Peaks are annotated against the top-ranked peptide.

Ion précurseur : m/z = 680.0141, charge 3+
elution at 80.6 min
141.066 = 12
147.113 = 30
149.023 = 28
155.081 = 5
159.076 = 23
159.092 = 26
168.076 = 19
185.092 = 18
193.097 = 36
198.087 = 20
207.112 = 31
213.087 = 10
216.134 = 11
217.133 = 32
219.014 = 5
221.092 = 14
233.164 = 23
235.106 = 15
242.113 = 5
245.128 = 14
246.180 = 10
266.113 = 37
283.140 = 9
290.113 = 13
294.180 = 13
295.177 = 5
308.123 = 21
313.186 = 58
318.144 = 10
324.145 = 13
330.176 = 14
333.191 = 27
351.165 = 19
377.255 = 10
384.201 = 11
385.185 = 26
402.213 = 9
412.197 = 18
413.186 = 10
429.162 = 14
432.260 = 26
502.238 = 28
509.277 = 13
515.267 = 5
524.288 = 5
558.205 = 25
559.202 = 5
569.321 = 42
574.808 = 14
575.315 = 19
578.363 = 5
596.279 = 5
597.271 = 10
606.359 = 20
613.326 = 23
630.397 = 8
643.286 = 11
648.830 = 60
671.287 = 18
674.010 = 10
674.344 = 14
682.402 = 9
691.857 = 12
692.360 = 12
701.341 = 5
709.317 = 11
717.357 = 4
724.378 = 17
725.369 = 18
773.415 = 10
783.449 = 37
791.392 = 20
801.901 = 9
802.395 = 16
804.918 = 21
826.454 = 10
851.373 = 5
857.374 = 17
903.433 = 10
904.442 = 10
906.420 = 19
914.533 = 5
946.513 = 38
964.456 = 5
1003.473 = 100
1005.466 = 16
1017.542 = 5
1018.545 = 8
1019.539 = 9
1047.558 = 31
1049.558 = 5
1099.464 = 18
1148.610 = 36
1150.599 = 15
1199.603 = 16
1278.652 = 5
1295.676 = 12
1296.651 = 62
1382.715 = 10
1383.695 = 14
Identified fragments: 147.11 (y1); 159.09 (immonium W); 168.08 (b2-H2O); 266.11 (b3-NH3); 283.14 (b3); 294.18 (internal-PPV); 295.18 (internal-PSK-H2O); 313.19 (internal-PSK); 333.19 (y2); 412.20 (b4-H2O); 413.19 (b4-NH3); 429.16 (internal-PDTD); 502.24 (y8^2); 509.28 (b10-H2O^2); 558.21 (internal-PDTDE); 575.32 (y4); 596.28 (b6-H2O); 597.27 (b6-NH3); 606.36 (internal-PSKPPV); 648.83 (y11^2); 671.29 (internal-PDTDEI); 674.01 (precursor-H2O^3); 674.34 (precursor-NH3^3); 724.38 (b7-H2O); 725.37 (b7-NH3); 791.39 (y6); 804.92 (y14^2); 906.42 (y7); 1003.47 (y8); 1017.54 (b10-H2O); 1018.55 (b10-NH3); 1199.60 (y10); 1296.65 (y11)
Best hit: QGPFPSKPPVPDTDEIWK
Match confidence: near certain, 99%
Modified residues: none
Calculated monoisotopic mass: 2037.0207 Da
Error: -0.1 ppm
Explained intensity: 44%
Precursor neutral mass: 2037.020 Da
Residues whose order the peaks leave open: Q1-P3, P5-K7, P9-V10, T13-D14, E15-I16

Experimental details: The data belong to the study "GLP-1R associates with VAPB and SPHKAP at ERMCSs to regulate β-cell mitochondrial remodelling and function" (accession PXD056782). The biological material was derived from Rattus norvegicus. The sample: material: beta cell line (insulinoma cells); extract: anti-FLAG co-immunoprecipitate, on-bead tryptic digest. Enzyme: trypsin. Mass spectrometer: Q Exactive. Fragmentation method: HCD.